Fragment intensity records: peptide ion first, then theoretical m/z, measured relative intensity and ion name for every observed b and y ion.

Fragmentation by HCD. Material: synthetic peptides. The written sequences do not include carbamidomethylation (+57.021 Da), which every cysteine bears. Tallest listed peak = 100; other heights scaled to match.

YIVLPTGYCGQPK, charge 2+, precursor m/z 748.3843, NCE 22
• 244.166	3.0 y2
• 277.155	25.0 b2
• 376.223	49.0 b3
• 489.307	21.0 b4
• 504.234	19.0 y9^2
• 560.776	13.0 y10^2
• 610.311	6.0 y11^2
• 809.361	2.0 y7
• 910.409	3.0 y8
• 1007.461	100.0 y9
• 1120.546	18.0 y10
• 1219.614	16.0 y11
• 1252.603	3.0 b11

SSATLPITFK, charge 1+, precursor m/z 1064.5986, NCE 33
• 147.113	7.0 y1
• 175.071	2.0 b2
• 246.108	4.0 b3
• 294.181	22.0 y2
• 347.156	18.0 b4
• 395.229	37.0 y3
• 460.240	7.0 b5
• 508.313	4.0 y4
• 557.293	5.0 b6
• 605.366	100.0 y5
• 718.450	8.0 y6
• 819.497	3.0 y7
• 890.535	2.0 y8

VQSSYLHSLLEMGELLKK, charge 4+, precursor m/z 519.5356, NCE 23
• 147.113	1.0 y1
• 228.134	20.0 b2
• 315.166	1.0 b3
• 344.224	2.0 y6^2
• 388.292	1.0 y3
• 409.744	4.0 y7^2
• 466.599	2.0 y12^3
• 501.376	2.0 y4
• 530.807	2.0 y9^2
• 558.648	2.0 y14^3
• 564.806	1.0 b10^2
• 587.659	5.0 y15^3
• 616.669	100.0 y16^3
• 629.327	4.0 b11^2
• 630.865	5.0 y11^2
• 659.356	11.0 y17^3
• 687.440	5.0 y6
• 699.395	4.0 y12^2
• 755.937	3.0 y13^2
• 818.480	3.0 y7
• 837.468	6.0 y14^2

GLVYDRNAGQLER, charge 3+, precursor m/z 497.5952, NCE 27
• 171.113	13.0 b2
• 175.119	4.0 y1
• 270.181	4.0 b3
• 304.162	1.0 y2
• 417.246	3.0 y3
• 472.257	7.0 y8^2
• 529.771	18.0 y9^2
• 545.304	2.0 y4
• 602.326	5.0 y5
• 611.302	100.0 y10^2
• 660.836	86.0 y11^2

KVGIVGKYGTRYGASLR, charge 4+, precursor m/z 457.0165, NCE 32
• 175.119	11.0 y1
• 228.171	2.0 b2
• 285.192	4.0 b3
• 288.203	1.0 y2
• 375.235	2.0 y3
• 381.868	3.0 y10^3
• 398.276	8.0 b4
• 424.567	5.0 y11^3
• 443.574	7.0 y12^3
• 446.272	4.0 y4
• 462.257	5.0 y8^2
• 476.597	19.0 y13^3
• 490.767	66.0 y9^2
• 497.345	3.0 b5
• 503.294	3.0 y5
• 514.291	5.0 y14^3
• 533.298	40.0 y15^3
• 554.366	3.0 b6
• 566.321	28.0 y16^3
• 572.299	100.0 y10^2
• 636.346	9.0 y11^2
• 664.857	49.0 y12^2
• 666.357	6.0 y6
• 682.461	2.0 b7
• 714.391	29.0 y13^2
• 770.933	2.0 y14^2
• 799.444	7.0 y15^2

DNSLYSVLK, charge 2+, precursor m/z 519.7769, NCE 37
• 147.113	51.0 y1
• 230.077	66.0 b2
• 260.197	73.0 y2
• 317.109	18.0 b3
• 359.265	18.0 y3
• 446.297	51.0 y4
• 609.361	100.0 y5
• 722.445	26.0 y6
• 809.477	40.0 y7
• 923.520	2.0 y8

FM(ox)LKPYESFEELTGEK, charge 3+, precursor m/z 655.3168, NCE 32
• 147.113	14.0 y1
• 274.158	1.0 y5^2
• 276.155	8.0 y2
• 295.111	56.0 b2
• 317.175	1.0 b5^2
• 333.177	40.0 y3
• 398.707	1.0 b6^2
• 408.195	23.0 b3
• 434.225	59.0 y4
• 463.228	6.0 b7^2
• 476.735	5.0 y8^2
• 506.744	11.0 b8^2
• 536.290	6.0 b4
• 547.309	43.0 y5
• 580.278	2.0 b9^2
• 633.343	1.0 b5
• 644.800	2.0 b10^2
• 676.351	70.0 y6
• 709.321	2.0 b11^2
• 714.830	17.0 y12^2
• 778.878	10.0 y13^2
• 796.406	7.0 b6
• 805.394	100.0 y7
• 835.420	5.0 y14^2
• 908.937	8.0 y15^2
• 909.419	10.0 b15^2
• 925.449	12.0 b7
• 952.462	35.0 y8
• 1012.481	20.0 b8
• 1039.494	43.0 y9
• 1159.549	4.0 b9
• 1168.537	11.0 y10
• 1288.592	2.0 b10
• 1331.600	4.0 y11
• 1417.634	2.0 b11
• 1428.653	23.0 y12

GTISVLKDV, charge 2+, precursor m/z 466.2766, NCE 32
• 118.086	13.0 y1
• 159.076	26.0 b2
• 233.113	16.0 y2
• 272.160	3.0 b3
• 359.193	9.0 b4
• 361.208	92.0 y3
• 387.242	2.0 y7^2
• 407.737	3.0 b8^2
• 458.261	3.0 b5
• 474.292	62.0 y4
• 573.361	32.0 y5
• 660.393	100.0 y6
• 773.477	14.0 y7
• 814.467	7.0 b8

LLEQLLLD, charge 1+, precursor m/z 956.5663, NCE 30
• 227.175	56.0 b2
• 247.129	7.0 y2
• 356.218	24.0 b3
• 484.277	100.0 b4
• 597.361	85.0 b5
• 710.445	31.0 b6

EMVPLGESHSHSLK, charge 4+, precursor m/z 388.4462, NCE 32
• 147.113	79.0 y1
• 260.197	22.0 y2
• 261.090	38.0 b2
• 347.229	31.0 y3
• 354.693	11.0 y6^2
• 360.159	33.0 b3
• 397.875	34.0 y11^3
• 398.209	63.0 y7^2
• 462.730	9.0 y8^2
• 484.288	19.0 y4
• 491.241	100.0 y9^2
• 547.783	51.0 y10^2
• 571.320	48.0 y5
• 708.379	20.0 y6
• 795.411	22.0 y7
• 981.475	10.0 y9

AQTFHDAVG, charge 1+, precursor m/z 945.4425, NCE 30
• 200.103	18.0 b2
• 301.151	31.0 b3
• 498.231	77.0 y5
• 585.278	46.0 b5
• 645.299	6.0 y6
• 700.305	97.0 b6
• 746.347	8.0 y7
• 771.342	100.0 b7
• 870.410	54.0 b8

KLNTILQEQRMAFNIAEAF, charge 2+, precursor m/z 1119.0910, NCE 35
• 166.086	20.0 y1
• 237.123	18.0 y2
• 242.186	13.0 b2
• 356.229	15.0 b3
• 366.166	2.0 y3
• 437.203	2.0 y4
• 457.277	10.0 b4
• 550.287	2.0 y5
• 570.361	24.0 b5
• 612.857	7.0 b10^2
• 664.330	1.0 y6
• 678.377	8.0 b11^2
• 683.445	13.0 b6
• 713.895	21.0 b12^2
• 787.430	18.0 b13^2
• 811.504	6.0 b7
• 844.451	100.0 b14^2
• 900.993	29.0 b15^2
• 936.512	21.0 b16^2
• 940.546	4.0 b8
• 1001.033	20.0 b17^2
• 1036.552	9.0 b18^2
• 1169.577	6.0 y10
• 1224.706	5.0 b10
• 1297.636	11.0 y11
• 1355.746	3.0 b11
• 1426.678	7.0 y12
• 1554.737	2.0 y13

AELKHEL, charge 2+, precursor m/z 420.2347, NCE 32
• 132.102	31.0 y1
• 201.087	71.0 b2
• 261.145	8.0 y2
• 290.166	8.0 b5^2
• 320.195	24.0 y5^2
• 354.687	10.0 b6^2
• 384.716	10.0 y6^2
• 398.203	100.0 y3
• 526.298	40.0 y4
• 579.325	15.0 b5
• 639.382	44.0 y5
• 708.367	13.0 b6
• 768.425	17.0 y6